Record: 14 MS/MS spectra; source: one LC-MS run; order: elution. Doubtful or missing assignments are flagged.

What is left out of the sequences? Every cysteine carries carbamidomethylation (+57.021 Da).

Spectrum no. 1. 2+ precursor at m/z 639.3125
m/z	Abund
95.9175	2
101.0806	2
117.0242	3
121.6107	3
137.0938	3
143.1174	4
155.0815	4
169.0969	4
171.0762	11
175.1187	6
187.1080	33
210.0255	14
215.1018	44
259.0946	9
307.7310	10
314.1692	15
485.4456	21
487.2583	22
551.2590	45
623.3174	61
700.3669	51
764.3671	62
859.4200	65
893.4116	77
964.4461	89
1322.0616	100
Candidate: DVVAENVSM[Oxidation]AAR
How sure: 95%
Mods: oxidation on M9; Calculated monoisotopic mass: 1276.6082 Da; Matched intensity: 59%; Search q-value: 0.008; Observed mass: 1276.610 Da
Fragment matches: 175.12 [y1], 551.26 [y5], 764.37 [y7], 893.41 [y8], 964.45 [y9], 215.10 [b2], 314.17 [b3], 487.26 [y5-CH4SO], 700.37 [y7-CH4SO], 187.11 [a2]

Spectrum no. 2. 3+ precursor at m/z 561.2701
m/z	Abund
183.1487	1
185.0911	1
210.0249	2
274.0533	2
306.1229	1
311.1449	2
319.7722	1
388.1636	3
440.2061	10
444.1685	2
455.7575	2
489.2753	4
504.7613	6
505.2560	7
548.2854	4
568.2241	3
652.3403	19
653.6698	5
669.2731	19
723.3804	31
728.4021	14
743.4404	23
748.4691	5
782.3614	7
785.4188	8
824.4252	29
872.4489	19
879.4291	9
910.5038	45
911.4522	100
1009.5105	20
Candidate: GDCNLIHSGPGENLAK
How sure: 90%
Mods: only the fixed ones; Calculated monoisotopic mass: 1680.7890 Da; Matched intensity: 17%; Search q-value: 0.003; Observed mass: 1680.788 Da
Fragment matches: 728.40 [y7], 785.42 [y8], 872.45 [y9], 1009.51 [y10], 505.26 [y10^2+]

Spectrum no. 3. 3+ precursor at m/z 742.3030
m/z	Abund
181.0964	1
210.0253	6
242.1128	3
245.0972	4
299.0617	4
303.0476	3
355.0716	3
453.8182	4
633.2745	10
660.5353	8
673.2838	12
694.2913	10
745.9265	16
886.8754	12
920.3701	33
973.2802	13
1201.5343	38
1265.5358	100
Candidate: SGPM[Oxidation]YFTCPTFGHCQSGM[Oxidation]K
How sure: 60%
Could also be: anything else [40%]
Observed mass: 2223.887 Da
Fragment matches: 920.37 [y8], 1265.54 [y11], 633.27 [y11^2+], 242.11 [b3], 1201.53 [y11-CH4SO], 245.10 [int(PM[Oxidation])]

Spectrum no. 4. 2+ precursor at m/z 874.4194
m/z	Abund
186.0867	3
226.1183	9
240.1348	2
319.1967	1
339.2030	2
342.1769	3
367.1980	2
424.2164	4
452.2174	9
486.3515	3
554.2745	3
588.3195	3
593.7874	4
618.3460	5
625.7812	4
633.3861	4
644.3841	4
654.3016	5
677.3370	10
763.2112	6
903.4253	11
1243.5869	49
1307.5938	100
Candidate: GQVGVGPM[Oxidation]SWDDALATK
How sure: 90%
Mods: oxidation on M8; Calculated monoisotopic mass: 1746.8247 Da; Matched intensity: 72%; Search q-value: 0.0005; Observed mass: 1746.824 Da
Fragment matches: 319.20 [y3], 618.35 [y6], 625.78 [y11^2+], 1307.59 [y12], 654.30 [y12^2+], 186.09 [b2], 342.18 [b4], 593.79 [y11-CH4SO^2+], 1243.59 [y12-CH4SO], 424.22 [b5-NH3]

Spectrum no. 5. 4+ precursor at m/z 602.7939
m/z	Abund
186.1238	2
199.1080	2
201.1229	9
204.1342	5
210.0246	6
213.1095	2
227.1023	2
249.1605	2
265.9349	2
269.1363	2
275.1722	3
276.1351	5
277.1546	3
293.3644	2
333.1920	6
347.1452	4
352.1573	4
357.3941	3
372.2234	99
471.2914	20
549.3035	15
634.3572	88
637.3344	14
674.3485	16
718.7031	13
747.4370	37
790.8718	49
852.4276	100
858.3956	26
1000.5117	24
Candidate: TAVDHLSQFQSDGGSMLYVPAGK
How sure: 90%
Mods: none; Calculated monoisotopic mass: 2407.1478 Da; Matched intensity: 68%; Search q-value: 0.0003; Observed mass: 2407.146 Da
Fragment matches: 204.13 [y2], 275.17 [y3], 372.22 [y4], 471.29 [y5], 634.36 [y6], 747.44 [y7], 637.33 [b6], 852.43 [b8], 186.12 [y2-H2O], 201.12 [int(LS)], 249.16 [int(LY-CO)], 276.14 [int(QF)], 277.15 [int(LY)]

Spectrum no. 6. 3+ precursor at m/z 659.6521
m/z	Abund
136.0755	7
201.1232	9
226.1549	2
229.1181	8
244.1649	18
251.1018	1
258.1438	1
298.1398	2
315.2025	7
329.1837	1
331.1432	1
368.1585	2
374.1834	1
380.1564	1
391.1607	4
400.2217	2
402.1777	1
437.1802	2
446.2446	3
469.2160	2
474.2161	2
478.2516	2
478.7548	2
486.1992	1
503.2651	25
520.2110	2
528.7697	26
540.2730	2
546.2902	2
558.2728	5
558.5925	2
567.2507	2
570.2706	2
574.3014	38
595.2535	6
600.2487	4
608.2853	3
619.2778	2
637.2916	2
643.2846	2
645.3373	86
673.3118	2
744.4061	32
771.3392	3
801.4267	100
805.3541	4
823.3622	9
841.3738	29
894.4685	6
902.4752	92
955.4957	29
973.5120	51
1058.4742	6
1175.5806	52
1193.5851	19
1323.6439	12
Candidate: VESASYFGYATGVAAGMAPK
How sure: 99%
Mods: none; Calculated monoisotopic mass: 1975.9350 Da; Matched intensity: 84%; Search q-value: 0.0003; Observed mass: 1975.934 Da
Fragment matches: 244.16 [y2], 315.20 [y3], 446.24 [y4], 503.27 [y5], 574.30 [y6], 645.34 [y7], 744.41 [y8], 801.43 [y9], 902.48 [y10], 973.51 [y11], 229.12 [b2], 474.22 [b5], 841.37 [b8], 226.15 [y2-H2O], 955.50 [y11-H2O], 478.25 [y11-H2O^2+], 1175.58 [y13-H2O], 1323.64 [y14-NH3], 298.14 [b3-H2O], 619.28 [b6-H2O], 823.36 [b8-H2O], 201.12 [a2], 251.10 [int(SY)], 258.14 [int(TGV)], 329.18 [int(ATGV)], 331.14 [int(AAGM)], 368.16 [int(YFG)], 136.08 [immonium Y]

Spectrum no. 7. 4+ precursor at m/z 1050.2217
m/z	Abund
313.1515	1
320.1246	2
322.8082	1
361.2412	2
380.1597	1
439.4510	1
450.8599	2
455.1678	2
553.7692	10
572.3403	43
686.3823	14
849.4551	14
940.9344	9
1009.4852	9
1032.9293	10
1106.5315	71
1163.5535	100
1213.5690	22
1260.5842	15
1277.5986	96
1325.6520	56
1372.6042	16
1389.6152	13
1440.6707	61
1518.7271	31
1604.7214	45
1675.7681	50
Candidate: DGFADTLLQHNIDYACGNGADCTGILQNGPCYNPNTIK
How sure: 90%
Mods: only the fixed ones; Calculated monoisotopic mass: 4196.8626 Da; Matched intensity: 75%; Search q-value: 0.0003; Observed mass: 4196.858 Da
Fragment matches: 361.24 [y3], 572.34 [y5], 686.38 [y6], 849.46 [y7], 1009.49 [y8], 1106.53 [y9], 553.77 [y9^2+], 1163.55 [y10], 1277.60 [y11], 1518.73 [y13], 320.12 [b3], 1325.65 [b12], 1440.67 [b13], 1260.58 [y11-NH3], 313.15 [int(PNT)]

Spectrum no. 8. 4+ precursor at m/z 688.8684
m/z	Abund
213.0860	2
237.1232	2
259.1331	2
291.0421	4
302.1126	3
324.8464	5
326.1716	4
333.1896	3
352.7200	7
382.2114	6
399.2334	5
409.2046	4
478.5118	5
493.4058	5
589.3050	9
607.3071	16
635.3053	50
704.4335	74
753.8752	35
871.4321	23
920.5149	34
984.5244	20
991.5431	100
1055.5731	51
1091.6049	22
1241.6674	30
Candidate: AGQGIGVGQELVNNPDLVATDPIISFK
How sure: 60%
Could also be: anything else [40%]
Observed mass: 2751.444 Da
Fragment matches: 704.43 [y6], 352.72 [y6^2+], 920.51 [y8], 991.54 [y9], 984.52 [y18-NH3^2+], 1091.60 [b12-H2O], 213.09 [int(PD)], 326.17 [int(PDL)]

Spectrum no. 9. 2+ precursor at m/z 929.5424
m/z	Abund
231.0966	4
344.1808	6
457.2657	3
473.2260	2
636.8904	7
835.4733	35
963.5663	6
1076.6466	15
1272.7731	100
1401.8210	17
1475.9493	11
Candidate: TELIEPVIKPMLSFLK
How sure: 90%
Mods: none; Calculated monoisotopic mass: 1857.0685 Da; Matched intensity: 94%; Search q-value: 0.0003; Observed mass: 1857.070 Da
Fragment matches: 835.47 [y7], 963.57 [y8], 1076.65 [y9], 1272.77 [y11], 636.89 [y11^2+], 1401.82 [y12], 231.10 [b2], 344.18 [b3], 457.27 [b4]

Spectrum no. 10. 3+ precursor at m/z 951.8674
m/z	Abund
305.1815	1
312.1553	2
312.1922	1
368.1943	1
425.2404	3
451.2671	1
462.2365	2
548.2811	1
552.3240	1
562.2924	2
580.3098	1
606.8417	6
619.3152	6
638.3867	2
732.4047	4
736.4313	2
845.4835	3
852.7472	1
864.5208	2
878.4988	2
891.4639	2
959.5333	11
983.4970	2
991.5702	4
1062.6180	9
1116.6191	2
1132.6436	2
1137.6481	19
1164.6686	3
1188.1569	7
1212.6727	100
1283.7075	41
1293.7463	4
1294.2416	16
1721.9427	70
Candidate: GPNPITPDVLKPDLIAPGVNILAGWTGK
How sure: 90%
Mods: none; Calculated monoisotopic mass: 2852.5800 Da; Matched intensity: 84%; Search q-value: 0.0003; Observed mass: 2852.580 Da
Fragment matches: 305.18 [y3], 548.28 [y5], 619.32 [y6], 732.40 [y7], 845.48 [y8], 959.53 [y9], 1212.67 [y12], 606.84 [y12^2+], 1283.71 [y13], 1721.94 [y17], 1137.65 [y22^2+], 1188.16 [y23^2+], 580.31 [b6], 891.46 [b9], 1132.64 [b11], 462.24 [b5-NH3], 562.29 [b6-H2O], 312.16 [int(PDV)], 312.19 [int(PIT)], 368.19 [int(PGVN)], 425.24 [int(PDVL)]

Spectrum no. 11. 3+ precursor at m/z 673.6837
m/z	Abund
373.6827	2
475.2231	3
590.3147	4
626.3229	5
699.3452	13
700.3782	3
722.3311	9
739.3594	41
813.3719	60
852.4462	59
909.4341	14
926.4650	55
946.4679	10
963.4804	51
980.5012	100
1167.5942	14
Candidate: LPEPDFNLIQLNTMFAR
How sure: 90%
Mods: none; Calculated monoisotopic mass: 2018.0295 Da; Matched intensity: 94%; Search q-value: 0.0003; Observed mass: 2018.029 Da
Fragment matches: 739.36 [y6], 852.45 [y7], 980.50 [y8], 699.35 [b6], 813.37 [b7], 926.47 [b8], 1167.59 [b10], 722.33 [y6-NH3], 963.48 [y8-NH3], 909.43 [b8-NH3]

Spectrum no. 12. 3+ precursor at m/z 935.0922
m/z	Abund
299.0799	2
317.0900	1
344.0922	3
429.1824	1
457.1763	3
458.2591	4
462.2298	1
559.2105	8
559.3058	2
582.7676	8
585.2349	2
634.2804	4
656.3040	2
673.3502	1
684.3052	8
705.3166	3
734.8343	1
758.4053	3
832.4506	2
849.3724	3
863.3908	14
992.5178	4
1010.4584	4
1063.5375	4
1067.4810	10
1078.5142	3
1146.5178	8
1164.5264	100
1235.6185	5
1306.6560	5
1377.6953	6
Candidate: GFYTYDAFIAAANSFPGFGTAGDDTAR
How sure: 90%
Mods: none; Calculated monoisotopic mass: 2802.2562 Da; Matched intensity: 69%; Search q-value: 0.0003; Observed mass: 2802.255 Da
Fragment matches: 462.23 [y4], 634.28 [y6], 705.32 [y7], 863.39 [y9], 1010.46 [y10], 1067.48 [y11], 1164.53 [y12], 582.77 [y12^2+], 656.30 [y13^2+], 1146.52 [y12-H2O]

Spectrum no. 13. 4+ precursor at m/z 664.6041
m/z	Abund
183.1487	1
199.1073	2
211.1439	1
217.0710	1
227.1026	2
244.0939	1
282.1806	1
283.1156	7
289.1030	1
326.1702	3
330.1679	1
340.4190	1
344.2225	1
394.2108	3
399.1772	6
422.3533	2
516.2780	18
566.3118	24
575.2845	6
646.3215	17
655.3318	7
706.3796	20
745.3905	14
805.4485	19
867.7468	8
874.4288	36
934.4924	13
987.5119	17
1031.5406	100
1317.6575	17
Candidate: NPSLYAVELINEPLAPEVTLDMVK
How sure: 90%
Mods: none; Calculated monoisotopic mass: 2654.3877 Da; Matched intensity: 80%; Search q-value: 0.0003; Observed mass: 2654.387 Da
Fragment matches: 706.38 [y6], 805.45 [y7], 934.49 [y8], 1031.54 [y9], 516.28 [y9^2+], 575.28 [b5], 646.32 [b6], 745.39 [b7], 874.43 [b8], 987.51 [b9], 394.21 [b4-H2O], 183.15 [int(PL-CO)], 199.11 [int(EP-CO)], 211.14 [int(PL)], 227.10 [int(EP)], 244.09 [int(NE)], 282.18 [int(PLA)], 326.17 [int(PEV)], 330.17 [int(EVT)], 655.33 [int(PEVTLD)]

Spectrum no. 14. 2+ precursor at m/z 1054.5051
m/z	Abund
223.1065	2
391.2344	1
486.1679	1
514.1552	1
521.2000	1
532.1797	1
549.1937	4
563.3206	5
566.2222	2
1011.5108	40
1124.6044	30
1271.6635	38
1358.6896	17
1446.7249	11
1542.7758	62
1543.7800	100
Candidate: SYSNNPSSFISDFVTAMIK
How sure: 90%
Mods: none; Calculated monoisotopic mass: 2106.9932 Da; Matched intensity: 95%; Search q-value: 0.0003; Observed mass: 2106.996 Da
Fragment matches: 391.23 [y3], 563.32 [y5], 1011.51 [y9], 1124.60 [y10], 1271.66 [y11], 1358.69 [y12], 1542.78 [y14], 566.22 [b5], 549.19 [b5-NH3], 223.11 [a2], 1543.78 [y14 isotope]

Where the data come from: Enzymatic digestion was performed using trypsin. Data were collected on Q Exactive.